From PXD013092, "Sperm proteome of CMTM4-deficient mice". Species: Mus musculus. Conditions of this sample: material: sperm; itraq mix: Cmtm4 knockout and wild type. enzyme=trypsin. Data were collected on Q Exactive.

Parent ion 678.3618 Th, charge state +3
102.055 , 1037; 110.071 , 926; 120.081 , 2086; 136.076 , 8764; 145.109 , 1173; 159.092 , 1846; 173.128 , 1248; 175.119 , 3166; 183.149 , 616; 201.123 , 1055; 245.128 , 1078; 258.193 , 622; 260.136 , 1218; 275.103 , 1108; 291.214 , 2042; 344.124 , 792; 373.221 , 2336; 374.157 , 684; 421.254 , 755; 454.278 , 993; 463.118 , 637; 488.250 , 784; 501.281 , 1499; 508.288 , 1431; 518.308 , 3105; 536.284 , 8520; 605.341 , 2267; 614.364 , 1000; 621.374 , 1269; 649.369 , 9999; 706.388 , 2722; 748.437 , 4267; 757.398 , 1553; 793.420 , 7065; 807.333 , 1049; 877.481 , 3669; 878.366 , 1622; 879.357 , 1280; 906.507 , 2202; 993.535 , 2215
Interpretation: (+144.10)-DIYLVEYSLSTSPFVR
P(correct): 99%
Modifications: an iTRAQ 4-plex tag on the N-terminus; Molecular formula: C92[13C]3H145N20[15N]O28; Monoisotopic mass: 2032.0639 Da; Error: -0.2 ppm; Bond coverage: 14 of 15; Source protein: Beta-1,3-galactosyl-O-glycosyl-glycoprotein beta-1,6-N-acetylglucosaminyltransferase 4 (Gcnt4, E9Q649); Position in protein: 43-58; Taxon: Mus musculus; Precursor neutral mass: 2032.064 Da; Order taken from the database: F14-V15
Fragment annotation:
ion	m/z
immonium E	102.055
immonium F	120.081
immonium Y	136.076
intact tag	145.109
internal SL-CO	173.128
y1	175.119
internal SL	201.123
internal PF	245.128
b1	260.136
b2	373.221
y3	421.254
y4-NH3	501.281
a3	508.288
y4	518.308
b3	536.284
y5	605.341
a4	621.374
b4	649.369
y6	706.388
b5	748.437
y7	793.420
b6	877.481
y8	906.507
y9	993.535